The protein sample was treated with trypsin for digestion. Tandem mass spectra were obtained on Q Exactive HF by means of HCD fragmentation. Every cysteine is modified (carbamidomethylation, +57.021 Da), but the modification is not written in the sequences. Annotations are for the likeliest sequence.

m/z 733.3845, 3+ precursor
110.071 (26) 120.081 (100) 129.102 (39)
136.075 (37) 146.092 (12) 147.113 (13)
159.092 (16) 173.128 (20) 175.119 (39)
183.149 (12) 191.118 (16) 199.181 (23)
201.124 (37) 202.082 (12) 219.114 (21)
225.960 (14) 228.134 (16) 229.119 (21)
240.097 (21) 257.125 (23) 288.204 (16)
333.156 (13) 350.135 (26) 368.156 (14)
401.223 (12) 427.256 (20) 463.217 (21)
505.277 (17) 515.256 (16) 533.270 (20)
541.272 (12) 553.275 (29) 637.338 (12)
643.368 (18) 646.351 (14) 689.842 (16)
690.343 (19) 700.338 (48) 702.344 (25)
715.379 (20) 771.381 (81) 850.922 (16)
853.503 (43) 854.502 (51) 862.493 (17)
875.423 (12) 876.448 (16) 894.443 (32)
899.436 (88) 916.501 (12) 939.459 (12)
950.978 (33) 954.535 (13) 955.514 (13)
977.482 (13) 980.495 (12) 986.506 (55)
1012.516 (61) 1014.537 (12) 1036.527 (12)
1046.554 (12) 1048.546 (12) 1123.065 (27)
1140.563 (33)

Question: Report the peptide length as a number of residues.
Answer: The peptide is 19 residues long.

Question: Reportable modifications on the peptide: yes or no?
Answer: No.

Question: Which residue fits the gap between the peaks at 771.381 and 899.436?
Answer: The distance between the peaks is 128.055, which fits the residue mass of glutamine (Q), 128.059.

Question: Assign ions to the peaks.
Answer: 175.12 y1 +R, 553.28 y4 +NTY, 700.34 y5 +F, 771.38 y6 +A, 899.44 y7 +Q, 1012.52 y8 +L, 1140.56 y9 +Q, 219.11 b2 +FA, 333.16 b3 +N, 533.27 b5 +SL, 646.35 b6 +I, 689.84 y11-H2O++, 690.34 y11-NH3++, 515.26 b5-H2O, 191.12 a2, 505.28 a5, 173.13 internal SL-CO, 201.12 internal SL, 202.08 internal NS, 228.13 internal VQ, 257.13 internal QQ, 120.08 Imm-F, 136.08 Imm-Y

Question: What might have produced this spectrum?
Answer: FANSLIGVQQQLQAFNTYR
Confidence in the match: 99%

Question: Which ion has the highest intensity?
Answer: The peak at m/z 120.081 is assigned to Imm-F, which represents the immonium ion of phenylalanine.

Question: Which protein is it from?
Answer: Spectrin beta chain (SMAX5B_021566, A0A2U9BN63), residues 415 to 433; number of other genes with the same peptide: 2.

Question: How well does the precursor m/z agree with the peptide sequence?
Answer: The mass error is +1.7 ppm, as the calculated m/z is 733.3833.

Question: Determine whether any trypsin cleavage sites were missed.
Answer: None were missed.